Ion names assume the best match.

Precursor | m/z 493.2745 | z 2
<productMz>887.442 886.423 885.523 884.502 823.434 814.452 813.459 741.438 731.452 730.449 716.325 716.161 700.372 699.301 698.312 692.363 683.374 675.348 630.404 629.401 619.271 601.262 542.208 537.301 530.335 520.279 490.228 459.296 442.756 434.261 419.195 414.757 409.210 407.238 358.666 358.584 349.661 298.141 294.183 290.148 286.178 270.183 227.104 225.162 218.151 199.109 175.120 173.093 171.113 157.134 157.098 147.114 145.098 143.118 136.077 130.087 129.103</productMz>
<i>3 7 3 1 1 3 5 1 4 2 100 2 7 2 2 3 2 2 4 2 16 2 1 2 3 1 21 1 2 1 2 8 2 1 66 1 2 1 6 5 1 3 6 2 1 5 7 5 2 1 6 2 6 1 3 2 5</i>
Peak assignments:
147.11 → y(1)+
294.18 → y(2)+
409.21 → y(3)+
537.30 → y(4)+
700.37 → y(5)+
813.46 → y(6)+
407.24 → y(6)++
884.50 → y(7)+
442.76 → y(7)++
173.09 → b(2)+
286.18 → b(3)+
692.36 → b(6)+
129.10 → y(1)-H2O+
130.09 → y(1)-NH3+
520.28 → y(4)-NH3+
675.35 → b(6)-NH3+
145.10 → a(2)+
136.08 → Y immonium
Peptide candidates:
1) TAIYKDFK [good]
Modifications: none
Explained intensity: 16%
Bonds covered: 7 of 7
Protein match: Control of competence regulator ComK, YlbF/YmcA (DEACI_0469, A0A8S0X373)
Position in protein: 21-28
Taxon: Acididesulfobacillus acetoxydans
Likely interfering peptide: VGIPEAEDR, 2+, precursor 493.25. Ions: b(2)+ 157.10, y(1)+ 175.12, b(3)+ 270.18, y(2)+ 290.15, y(4)+ 490.23, y(5)+ 619.27, y(6)+ 716.33

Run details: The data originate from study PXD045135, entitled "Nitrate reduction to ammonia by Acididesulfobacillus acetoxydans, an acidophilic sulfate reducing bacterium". Origin (species): Acididesulfobacillus acetoxydans. Experimental condition: strain: DSM 29876; material: cells; medium: anoxic basal medium with glycerol and yeast extract; time: mid-exponential phase; treatment: nitrate as electron acceptor (20 mM nitrate). Cleaved with trypsin. These are HCD spectra acquired on Orbitrap Exploris 480.